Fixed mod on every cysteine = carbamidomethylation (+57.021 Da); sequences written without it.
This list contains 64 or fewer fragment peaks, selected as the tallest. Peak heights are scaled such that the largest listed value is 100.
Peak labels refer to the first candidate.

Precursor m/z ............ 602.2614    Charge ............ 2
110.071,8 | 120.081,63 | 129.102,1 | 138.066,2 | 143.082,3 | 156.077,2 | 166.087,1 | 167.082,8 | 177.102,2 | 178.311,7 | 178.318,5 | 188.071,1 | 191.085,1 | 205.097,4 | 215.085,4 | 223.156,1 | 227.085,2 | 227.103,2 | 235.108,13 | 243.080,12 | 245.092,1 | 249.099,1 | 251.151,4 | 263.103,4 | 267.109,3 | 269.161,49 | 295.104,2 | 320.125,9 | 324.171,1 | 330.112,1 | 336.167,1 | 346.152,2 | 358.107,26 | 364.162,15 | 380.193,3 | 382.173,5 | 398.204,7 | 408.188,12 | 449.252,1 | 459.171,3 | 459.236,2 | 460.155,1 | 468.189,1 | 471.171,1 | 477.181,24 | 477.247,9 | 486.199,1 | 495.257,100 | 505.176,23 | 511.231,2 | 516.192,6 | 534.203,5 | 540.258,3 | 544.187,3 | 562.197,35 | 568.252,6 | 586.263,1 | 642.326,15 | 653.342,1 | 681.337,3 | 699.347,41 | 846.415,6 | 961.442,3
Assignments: 495.257 y4, 120.081 imm F, 269.161 y2, 699.347 y6, 562.197 b5, 358.107 b3, 477.181 a4, 505.176 b4, 364.162 int(PEH), 642.326 y5, 235.108 int(DF-CO), 243.080 b2, 477.247 y4-H2O, 320.125 int(DFG), 110.071 imm H, 398.204 y3, 846.415 y7, 534.203 a5, 215.085 a2, 251.151 y2-H2O, 263.103 int(DF), 205.097 int(FG), 681.337 y6-H2O, 380.193 y3-H2O, 961.442 y8, 544.187 b5-H2O, 267.109 int(EH), 177.102 int(FG-CO), 511.231 int(FPEH), 346.152 int(PEH-H2O), 227.103 int(PE), 330.112 a3, 249.099 int(EH-H2O)
Match: [Gln->pyro-Glu]-QMDFGFPEHL
ID confidence: 0.99
Mods: cyclisation to pyroglutamate on the N-terminus | Monoisotopic mass: 1202.5066 Da | Bond coverage: 7 of 9 | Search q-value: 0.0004 | From protein: Cholesteryl ester transfer protein (CETP, P11597) | Position in protein: 475-484 | Species: Homo sapiens

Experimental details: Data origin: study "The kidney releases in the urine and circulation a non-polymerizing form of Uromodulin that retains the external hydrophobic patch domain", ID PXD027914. Organism(s): Homo sapiens. The sample: method: Orbitrap Fusion Lumos, chymotrypsin digest, EThcD. Protease for the digest: chymotrypsin. Peptide fragmentation: HCD.